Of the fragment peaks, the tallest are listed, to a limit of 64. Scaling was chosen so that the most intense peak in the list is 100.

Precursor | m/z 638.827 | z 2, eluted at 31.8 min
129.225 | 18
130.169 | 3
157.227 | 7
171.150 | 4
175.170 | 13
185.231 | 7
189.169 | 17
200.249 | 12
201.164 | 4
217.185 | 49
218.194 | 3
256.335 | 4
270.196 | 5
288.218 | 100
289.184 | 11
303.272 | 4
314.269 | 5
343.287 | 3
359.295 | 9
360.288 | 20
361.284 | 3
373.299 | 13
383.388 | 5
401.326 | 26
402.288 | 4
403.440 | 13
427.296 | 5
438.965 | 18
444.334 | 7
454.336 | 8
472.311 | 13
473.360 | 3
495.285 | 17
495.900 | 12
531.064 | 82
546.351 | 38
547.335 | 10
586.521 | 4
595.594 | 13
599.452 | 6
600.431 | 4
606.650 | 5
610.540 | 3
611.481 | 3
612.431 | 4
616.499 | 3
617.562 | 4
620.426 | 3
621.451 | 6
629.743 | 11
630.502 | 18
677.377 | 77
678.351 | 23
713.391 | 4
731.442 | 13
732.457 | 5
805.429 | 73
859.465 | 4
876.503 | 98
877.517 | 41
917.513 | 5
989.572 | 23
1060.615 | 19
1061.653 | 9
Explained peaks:
* 805.43 = y(6)
Potential peptides:
1. SEALAKMWGQR | 60%
Measured neutral mass: 1275.639 Da

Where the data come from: Sample conditions: run type: standard. Fragmentation: HCD. The peptides are synthetic standards.